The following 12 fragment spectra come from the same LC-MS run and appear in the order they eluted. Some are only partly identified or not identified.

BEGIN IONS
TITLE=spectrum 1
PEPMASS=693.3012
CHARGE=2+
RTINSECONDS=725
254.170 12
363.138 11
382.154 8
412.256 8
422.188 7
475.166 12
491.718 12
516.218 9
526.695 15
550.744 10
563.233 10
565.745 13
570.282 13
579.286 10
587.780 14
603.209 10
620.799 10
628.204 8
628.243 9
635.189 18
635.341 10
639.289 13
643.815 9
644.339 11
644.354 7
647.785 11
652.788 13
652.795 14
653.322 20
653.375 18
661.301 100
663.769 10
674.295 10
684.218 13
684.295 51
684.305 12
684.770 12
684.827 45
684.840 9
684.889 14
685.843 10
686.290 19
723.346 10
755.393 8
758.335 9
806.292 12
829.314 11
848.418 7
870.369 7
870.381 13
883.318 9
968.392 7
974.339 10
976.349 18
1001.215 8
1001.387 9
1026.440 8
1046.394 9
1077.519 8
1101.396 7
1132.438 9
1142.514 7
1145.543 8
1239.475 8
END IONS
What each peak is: 661.30 precursor-CH4SO²⁺ | 684.30 precursor-H2O²⁺ | 870.38 y8 | 974.34 b8 | 674.30 b6 | 1132.44 y10 | 516.22 b4 | 412.26 y4 | 1239.48 b11 | 968.39 y9-NH3
Candidate: RPM[Oxidation]DGTY[Phospho]GPPAK (confidence 90%)
Chemical formula: C56H89N16O21PS
Calculated mass: 1384.5847 Da
Backbone bonds with an ion: 5 of 11
Taxon: Homo sapiens

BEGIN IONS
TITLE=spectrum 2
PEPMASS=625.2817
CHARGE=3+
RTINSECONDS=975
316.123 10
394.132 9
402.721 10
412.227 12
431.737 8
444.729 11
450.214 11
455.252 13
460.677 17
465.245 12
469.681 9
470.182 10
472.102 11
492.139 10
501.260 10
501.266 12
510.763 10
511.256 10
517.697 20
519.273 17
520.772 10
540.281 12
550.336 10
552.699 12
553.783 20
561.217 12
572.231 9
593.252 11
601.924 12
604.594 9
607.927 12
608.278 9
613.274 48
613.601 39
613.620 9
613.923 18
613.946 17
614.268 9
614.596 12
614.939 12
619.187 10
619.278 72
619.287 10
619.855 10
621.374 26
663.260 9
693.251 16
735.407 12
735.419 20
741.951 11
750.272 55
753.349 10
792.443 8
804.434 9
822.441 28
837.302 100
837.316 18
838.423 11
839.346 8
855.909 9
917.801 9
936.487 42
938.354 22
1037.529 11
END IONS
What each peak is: 837.30 y7 | 619.28 precursor-H2O³⁺ | 750.27 y6 | 936.49 b9 | 822.44 b8 | 621.37 b6 | 938.35 y8 | 517.70 y9-H2O²⁺ | 553.78 b11-H2O²⁺ | 735.42 b7 | 519.27 b10²⁺ | 460.68 y8-H2O²⁺ | 693.25 y5 | 561.22 y10-H2O²⁺ | 1037.53 b10 | 450.21 y4 | 402.72 b8-H2O²⁺ | 470.18 y8²⁺+i | 316.12 NSN internal | 550.34 b5 | 510.76 b10-NH3²⁺ | 469.68 y8²⁺ | 804.43 b8-H2O
Candidate: KPNPLANSNTSGY[Phospho]SESK (confidence 99%)
Chemical formula: C75H121N22O32P
Calculated mass: 1872.8255 Da
Backbone bonds with an ion: 9 of 16
Taxon: Homo sapiens

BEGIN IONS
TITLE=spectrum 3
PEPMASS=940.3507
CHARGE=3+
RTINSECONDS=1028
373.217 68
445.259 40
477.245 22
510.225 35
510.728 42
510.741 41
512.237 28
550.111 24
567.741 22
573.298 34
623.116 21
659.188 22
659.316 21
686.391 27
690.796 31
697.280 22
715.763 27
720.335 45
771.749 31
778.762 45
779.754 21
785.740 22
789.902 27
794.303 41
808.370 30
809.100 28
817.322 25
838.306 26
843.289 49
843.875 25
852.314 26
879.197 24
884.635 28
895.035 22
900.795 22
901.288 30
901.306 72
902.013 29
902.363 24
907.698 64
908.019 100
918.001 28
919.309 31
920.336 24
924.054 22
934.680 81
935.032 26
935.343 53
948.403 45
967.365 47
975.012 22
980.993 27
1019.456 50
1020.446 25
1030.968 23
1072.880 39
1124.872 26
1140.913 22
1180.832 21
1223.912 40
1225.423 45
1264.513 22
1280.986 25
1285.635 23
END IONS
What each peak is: 934.68 precursor-NH3³⁺ | 373.22 y3 | 907.70 precursor-H3PO4³⁺ | 1019.46 y9 | 843.29 b14²⁺ | 1225.42 b10 | 720.34 y6 | 778.76 b13²⁺ | 510.73 y9²⁺+i | 794.30 b14-H3PO4²⁺ | 1223.91 b21²⁺ | 510.23 y9²⁺ | 573.30 y5 | 817.32 y15-H2O²⁺ | 567.74 y10²⁺ | 900.80 b15²⁺
Candidate: T[Phospho]C[Carbamidomethyl]EERPAEDGSDEEDPDSM[Oxidation]EAPTR (confidence 85%); else other (confidence 15%)
Chemical formula: C105H164N31O54PS2
Calculated mass: 2818.0219 Da
Backbone bonds with an ion: 7 of 23
Taxon: Homo sapiens

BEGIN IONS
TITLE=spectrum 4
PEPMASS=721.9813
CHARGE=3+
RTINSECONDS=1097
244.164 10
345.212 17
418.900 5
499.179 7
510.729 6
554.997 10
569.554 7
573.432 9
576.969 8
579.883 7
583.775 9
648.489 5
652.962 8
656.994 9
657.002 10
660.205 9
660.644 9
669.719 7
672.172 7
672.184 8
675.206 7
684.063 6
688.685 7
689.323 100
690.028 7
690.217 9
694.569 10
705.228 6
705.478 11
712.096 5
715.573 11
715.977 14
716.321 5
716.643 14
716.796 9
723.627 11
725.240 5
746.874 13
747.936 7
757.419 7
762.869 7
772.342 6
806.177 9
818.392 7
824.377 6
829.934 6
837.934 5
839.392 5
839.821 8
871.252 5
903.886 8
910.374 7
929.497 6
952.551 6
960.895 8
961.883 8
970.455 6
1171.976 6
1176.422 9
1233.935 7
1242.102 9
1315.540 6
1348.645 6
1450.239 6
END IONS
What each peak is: 689.32 precursor-H3PO4³⁺ | 345.21 y3 | 715.98 precursor-H2O³⁺ | 746.87 y13²⁺ | 244.16 y2 | 672.18 b5 | 960.90 b16²⁺ | 910.37 b15²⁺ | 757.42 y7 | 837.93 y15-H3PO4²⁺
Candidate: S[Phospho]HSLS[Phospho]PTHREDGQNITPK (confidence 70%); else SHS[Phospho]LS[Phospho]PTHREDGQNITPK (confidence 10%); else S[Phospho]HS[Phospho]LSPTHREDGQNITPK (confidence 5%)
Taxon: Homo sapiens

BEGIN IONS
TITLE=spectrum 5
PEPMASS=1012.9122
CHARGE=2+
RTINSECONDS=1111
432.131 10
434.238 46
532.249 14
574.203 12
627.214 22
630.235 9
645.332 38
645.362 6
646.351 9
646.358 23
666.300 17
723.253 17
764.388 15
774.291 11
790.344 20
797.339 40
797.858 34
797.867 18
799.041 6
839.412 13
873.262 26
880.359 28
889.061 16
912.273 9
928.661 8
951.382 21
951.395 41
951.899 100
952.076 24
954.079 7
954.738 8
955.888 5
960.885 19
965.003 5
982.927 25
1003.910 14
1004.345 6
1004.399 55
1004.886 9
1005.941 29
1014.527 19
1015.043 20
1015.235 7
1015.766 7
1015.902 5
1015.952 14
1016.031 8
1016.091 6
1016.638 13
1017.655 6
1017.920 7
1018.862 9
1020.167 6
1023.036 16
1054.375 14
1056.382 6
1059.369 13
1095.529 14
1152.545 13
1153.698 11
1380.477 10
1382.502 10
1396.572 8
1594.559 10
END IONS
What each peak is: 1004.40 precursor-NH3²⁺ | 434.24 y3 | 797.34 y13²⁺ | 645.33 y5 | 873.26 b7 | 627.21 PTY[Phospho]GQ internal | 764.39 y6-H2O | 1095.53 y9 | 1003.91 precursor-H2O²⁺ | 839.41 y7 | 1152.55 y10 | 1380.48 b12 | 432.13 b4 | 912.27 b8-H2O | 630.24 b6 | 955.89 y16²⁺
Candidate: NDSDPTY[Phospho]GQQGHPNTWK (confidence 99%)
Chemical formula: C83H118N25O33P
Calculated mass: 2023.8061 Da
Backbone bonds with an ion: 8 of 16
Taxon: Homo sapiens

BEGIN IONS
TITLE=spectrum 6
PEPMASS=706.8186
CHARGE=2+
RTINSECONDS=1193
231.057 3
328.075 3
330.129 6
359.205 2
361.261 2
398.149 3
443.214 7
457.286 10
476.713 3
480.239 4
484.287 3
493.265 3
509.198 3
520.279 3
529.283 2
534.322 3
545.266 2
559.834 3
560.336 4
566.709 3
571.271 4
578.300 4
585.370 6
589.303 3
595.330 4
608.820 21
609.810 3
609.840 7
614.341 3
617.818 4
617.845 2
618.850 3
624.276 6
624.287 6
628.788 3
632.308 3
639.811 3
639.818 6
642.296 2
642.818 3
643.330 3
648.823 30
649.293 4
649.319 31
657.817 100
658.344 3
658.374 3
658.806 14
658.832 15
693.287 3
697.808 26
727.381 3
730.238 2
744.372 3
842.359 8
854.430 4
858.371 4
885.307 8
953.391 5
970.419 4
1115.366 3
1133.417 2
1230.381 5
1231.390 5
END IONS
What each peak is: 697.81 precursor-H2O²⁺ | 457.29 y4 | 842.36 y7 | 443.21 b4 | 624.29 y5 | 330.13 b3 | 953.39 y8-NH3 | 858.37 b8-H3PO4 | 970.42 y8 | 571.27 b5 | 476.71 y8-H2O²⁺ | 493.27 y9-H3PO4²⁺ | 642.30 y11²⁺
Candidate: EEALQMSS[Phospho]PGRK (confidence 98%)
Chemical formula: C54H94N17O23PS
Calculated mass: 1411.6167 Da
Backbone bonds with an ion: 6 of 11
Taxon: Homo sapiens

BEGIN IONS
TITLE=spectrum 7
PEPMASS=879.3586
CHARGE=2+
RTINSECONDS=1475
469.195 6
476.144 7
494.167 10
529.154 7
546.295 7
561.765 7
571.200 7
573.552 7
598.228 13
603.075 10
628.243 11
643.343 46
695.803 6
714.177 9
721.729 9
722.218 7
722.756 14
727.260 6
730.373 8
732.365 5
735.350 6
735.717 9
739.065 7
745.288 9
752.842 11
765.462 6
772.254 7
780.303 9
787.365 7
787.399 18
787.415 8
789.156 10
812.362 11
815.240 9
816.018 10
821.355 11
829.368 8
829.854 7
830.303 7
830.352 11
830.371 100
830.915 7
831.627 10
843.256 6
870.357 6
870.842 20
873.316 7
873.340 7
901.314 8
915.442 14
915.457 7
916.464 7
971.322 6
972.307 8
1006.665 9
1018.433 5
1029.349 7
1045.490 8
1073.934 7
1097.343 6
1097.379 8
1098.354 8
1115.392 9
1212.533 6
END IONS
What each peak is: 830.37 precursor-H3PO4²⁺ | 643.34 y5 | 870.84 precursor-NH3²⁺ | 787.40 y7 | 745.29 b7-H3PO4 | 730.37 y6 | 1098.35 b10-NH3 | 546.30 y4 | 916.46 y8+i | 915.46 y8 | 476.14 C[Carbamidomethyl]GEE internal | 873.34 b8-H3PO4 | 843.26 b7 | 695.80 y12²⁺ | 971.32 b8 | 870.36 precursor-H2O²⁺
Candidate: S[Phospho]SLC[Carbamidomethyl]GEEQGSPEELR (confidence 55%); else SS[Phospho]LC[Carbamidomethyl]GEEQGSPEELR (confidence 35%)
Taxon: Homo sapiens

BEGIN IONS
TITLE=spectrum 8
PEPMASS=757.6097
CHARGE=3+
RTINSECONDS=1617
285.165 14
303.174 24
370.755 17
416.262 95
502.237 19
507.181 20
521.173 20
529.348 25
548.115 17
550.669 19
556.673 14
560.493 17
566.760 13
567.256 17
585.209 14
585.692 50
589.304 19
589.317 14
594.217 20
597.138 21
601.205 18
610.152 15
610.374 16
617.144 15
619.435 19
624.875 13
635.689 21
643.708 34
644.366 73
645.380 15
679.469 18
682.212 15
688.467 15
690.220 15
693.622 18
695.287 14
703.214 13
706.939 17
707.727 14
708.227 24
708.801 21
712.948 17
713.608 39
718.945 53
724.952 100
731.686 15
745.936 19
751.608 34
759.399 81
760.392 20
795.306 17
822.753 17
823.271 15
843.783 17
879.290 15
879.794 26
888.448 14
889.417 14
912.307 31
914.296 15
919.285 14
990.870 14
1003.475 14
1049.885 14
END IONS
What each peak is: 724.95 precursor-H3PO4³⁺ | 416.26 y3 | 759.40 y6 | 644.37 y5 | 585.69 b10-H3PO4²⁺ | 751.61 precursor-H2O³⁺ | 912.31 b8-H3PO4 | 879.79 b15-H3PO4²⁺+i | 529.35 y4 | 303.17 y2 | 521.17 b9-H3PO4²⁺ | 502.24 y8²⁺ | 822.75 b14-H3PO4²⁺ | 879.29 b15-H3PO4²⁺ | 888.45 y7 | 919.29 b15-H2O²⁺ | 1003.48 y8 | 285.17 y2-H2O | 707.73 b12-H3PO4²⁺ | 566.76 y9²⁺
Candidate: KTSS[Phospho]DDES[Phospho]EEDEDDLLQR (confidence 25%); else KTS[Phospho]SDDES[Phospho]EEDEDDLLQR (confidence 25%); else KTS[Phospho]S[Phospho]DDESEEDEDDLLQR (confidence 20%); else KT[Phospho]SSDDES[Phospho]EEDEDDLLQR (confidence 10%); else other (confidence 20%)

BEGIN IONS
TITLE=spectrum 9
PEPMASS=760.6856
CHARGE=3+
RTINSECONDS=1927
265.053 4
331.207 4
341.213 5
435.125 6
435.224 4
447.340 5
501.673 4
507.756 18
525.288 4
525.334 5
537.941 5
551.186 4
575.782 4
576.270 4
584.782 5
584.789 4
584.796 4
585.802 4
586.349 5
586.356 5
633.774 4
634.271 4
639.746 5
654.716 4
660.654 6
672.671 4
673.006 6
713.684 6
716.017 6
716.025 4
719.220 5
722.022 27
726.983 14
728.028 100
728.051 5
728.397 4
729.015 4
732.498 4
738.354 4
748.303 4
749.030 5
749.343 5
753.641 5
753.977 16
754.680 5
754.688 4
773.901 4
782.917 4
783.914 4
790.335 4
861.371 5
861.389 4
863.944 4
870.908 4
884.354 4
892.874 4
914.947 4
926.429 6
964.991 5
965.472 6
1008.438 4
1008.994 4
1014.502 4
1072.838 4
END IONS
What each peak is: 728.03 precursor-H3PO4³⁺ | 507.76 y10²⁺ | 926.43 b18-H3PO4²⁺ | 673.01 y19³⁺+i | 435.13 b4-H2O | 586.36 y6 | 754.68 precursor-H2O³⁺ | 964.99 y18²⁺ | 634.27 b11²⁺+i | 1014.50 y10 | 773.90 y15-NH3²⁺ | 633.77 b11²⁺ | 790.34 b14²⁺ | 672.67 y19³⁺ | 863.94 y16²⁺ | 584.79 b11-H3PO4²⁺
Candidate: S[Phospho]PSTTYLHTPTPSEDAAIPSK (confidence 80%); else other (confidence 20%)

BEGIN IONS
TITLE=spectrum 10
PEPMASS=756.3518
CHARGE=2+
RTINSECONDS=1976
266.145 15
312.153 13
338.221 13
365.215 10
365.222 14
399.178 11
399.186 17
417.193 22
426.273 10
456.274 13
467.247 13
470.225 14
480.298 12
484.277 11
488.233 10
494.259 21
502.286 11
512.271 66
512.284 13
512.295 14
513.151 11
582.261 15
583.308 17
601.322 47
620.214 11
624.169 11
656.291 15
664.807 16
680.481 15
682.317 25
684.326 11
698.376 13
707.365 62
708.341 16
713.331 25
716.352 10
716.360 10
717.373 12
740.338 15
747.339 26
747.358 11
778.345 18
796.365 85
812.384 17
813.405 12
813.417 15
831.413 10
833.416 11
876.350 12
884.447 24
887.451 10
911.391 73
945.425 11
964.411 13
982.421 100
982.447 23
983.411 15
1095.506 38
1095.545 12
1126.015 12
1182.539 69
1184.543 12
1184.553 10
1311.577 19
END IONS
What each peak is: 982.42 y10 | 796.37 y8 | 911.39 y9 | 1182.54 y12 | 512.27 b5-H2O | 707.37 precursor-H3PO4²⁺ | 601.32 b6 | 1095.51 y11 | 747.34 precursor-H2O²⁺ | 682.32 y6 | 884.45 y10-H3PO4 | 417.19 b4 | 1311.58 y13 | 778.35 y8-H2O | 583.31 b6-H2O | 399.19 b4-H2O | 812.38 b9-H2O | 656.29 y13²⁺ | 312.15 b3-H2O | 964.41 y10-H2O | 698.38 y8-H3PO4 | 813.41 y9-H3PO4 | 716.35 b7 | 426.27 y4-H3PO4
Candidate: SLESLADGGSAS[Phospho]PIK (confidence 95%)
Chemical formula: C60H103N16O27P
Calculated mass: 1510.6916 Da
Backbone bonds with an ion: 7 of 14
Taxon: Homo sapiens

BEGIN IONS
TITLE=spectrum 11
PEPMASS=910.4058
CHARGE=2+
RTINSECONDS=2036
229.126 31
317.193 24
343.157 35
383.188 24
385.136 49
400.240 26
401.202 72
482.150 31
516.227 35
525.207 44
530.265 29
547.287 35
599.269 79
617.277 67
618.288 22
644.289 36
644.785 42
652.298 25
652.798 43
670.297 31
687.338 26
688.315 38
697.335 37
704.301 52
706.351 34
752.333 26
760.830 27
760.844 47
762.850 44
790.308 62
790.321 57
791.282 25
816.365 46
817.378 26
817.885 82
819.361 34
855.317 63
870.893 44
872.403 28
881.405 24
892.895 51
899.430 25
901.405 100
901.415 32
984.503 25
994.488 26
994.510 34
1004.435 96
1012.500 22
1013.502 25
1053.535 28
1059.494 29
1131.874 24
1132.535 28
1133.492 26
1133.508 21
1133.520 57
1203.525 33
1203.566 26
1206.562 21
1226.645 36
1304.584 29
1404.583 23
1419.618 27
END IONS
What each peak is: 901.41 precursor-H2O²⁺ | 1004.44 y8 | 599.27 b6-H2O | 401.20 b4 | 617.28 b6 | 790.31 y6 | 816.37 b8 | 652.80 y11²⁺ | 644.79 y11-NH3²⁺+i | 688.32 b7 | 644.29 y11-NH3²⁺ | 547.29 y5 | 516.23 b5 | 1203.53 y10 | 229.13 y2-NH3 | 670.30 b7-H2O | 1304.58 y11 | 530.27 y5-NH3 | 1419.62 y12 | 760.83 y13²⁺ | 752.33 y13-NH3²⁺ | 817.38 y14²⁺ | 1013.50 b10-H2O+i | 317.19 y3 | 383.19 b4-H2O | 1012.50 b10-H2O
Candidate: EGITDTAQTIY[Phospho]ETAAR (confidence 99%)
Chemical formula: C73H119N20O32P
Calculated mass: 1818.8037 Da
Backbone bonds with an ion: 10 of 15
Taxon: Homo sapiens

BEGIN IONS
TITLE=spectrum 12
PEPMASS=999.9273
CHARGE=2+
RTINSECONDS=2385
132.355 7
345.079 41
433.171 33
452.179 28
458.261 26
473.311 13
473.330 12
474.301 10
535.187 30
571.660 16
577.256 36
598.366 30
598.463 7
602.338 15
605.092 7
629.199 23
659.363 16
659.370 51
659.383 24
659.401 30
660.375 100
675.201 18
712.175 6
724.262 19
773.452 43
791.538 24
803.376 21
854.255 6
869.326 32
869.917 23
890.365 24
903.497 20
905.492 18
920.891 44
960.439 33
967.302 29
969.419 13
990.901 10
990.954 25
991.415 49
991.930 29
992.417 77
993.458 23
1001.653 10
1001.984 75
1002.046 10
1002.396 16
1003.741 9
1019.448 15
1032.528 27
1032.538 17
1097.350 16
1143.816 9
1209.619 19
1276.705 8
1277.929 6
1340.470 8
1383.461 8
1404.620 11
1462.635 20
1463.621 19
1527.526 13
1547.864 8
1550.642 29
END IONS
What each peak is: 659.37 y7 | 991.42 precursor-NH3²⁺ | 920.89 y16²⁺ | 433.17 b4-H2O | 967.30 b8 | 903.50 y9 | 1032.54 y10 | 473.31 y5 | 1404.62 y12 | 990.90 precursor-H2O²⁺ | 1340.47 b11
Candidate: TGYESGEY[Phospho]EMLGEGLGVK (confidence 45%); else TGYES[Phospho]GEYEMLGEGLGVK (confidence 25%); else T[Phospho]GYESGEYEMLGEGLGVK (confidence 10%); else TGY[Phospho]ESGEYEMLGEGLGVK (confidence 10%)
Taxon: Homo sapiens

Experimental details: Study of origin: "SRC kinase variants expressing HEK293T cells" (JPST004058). Sample from Homo sapiens. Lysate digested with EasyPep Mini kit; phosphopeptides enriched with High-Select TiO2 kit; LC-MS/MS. The digestion used trypsin.